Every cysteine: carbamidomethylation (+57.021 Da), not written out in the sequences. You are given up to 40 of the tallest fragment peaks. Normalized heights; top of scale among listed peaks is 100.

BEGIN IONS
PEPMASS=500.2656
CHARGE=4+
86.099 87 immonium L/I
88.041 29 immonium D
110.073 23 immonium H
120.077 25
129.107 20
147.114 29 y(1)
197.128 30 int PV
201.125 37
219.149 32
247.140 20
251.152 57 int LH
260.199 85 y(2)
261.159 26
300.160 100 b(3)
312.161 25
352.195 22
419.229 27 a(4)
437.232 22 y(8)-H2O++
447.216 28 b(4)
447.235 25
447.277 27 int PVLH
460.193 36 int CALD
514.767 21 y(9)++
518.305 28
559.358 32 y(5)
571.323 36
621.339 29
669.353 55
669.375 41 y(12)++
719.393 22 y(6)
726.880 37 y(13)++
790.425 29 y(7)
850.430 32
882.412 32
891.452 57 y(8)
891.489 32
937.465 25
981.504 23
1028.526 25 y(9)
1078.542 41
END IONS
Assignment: ADIFVDPVLHTACALDIK (0.99)
Mods: only the fixed ones
Theoretical neutral mass: 1997.0292 Da
Precursor mass error: +2.0 ppm
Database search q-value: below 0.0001
Precursor neutral mass: 1997.033 Da
Residues the ladder does not order: A1-I3, P7-L9, A14-D16

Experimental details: Sample organism: Homo sapiens. Deep single-shot proteome profiling of a human induced pluripotent stem cell line using a two-meter monolithic silica C18 capillary column without prefractionation. There are no experimental groups; runs appear to be repeated analyses of three samples. Recorded for this sample: strain: 585A1 induced pluripotent stem cell line; material: cells. Protein digestion was performed with trypsin. MS used: TripleTOF 5600.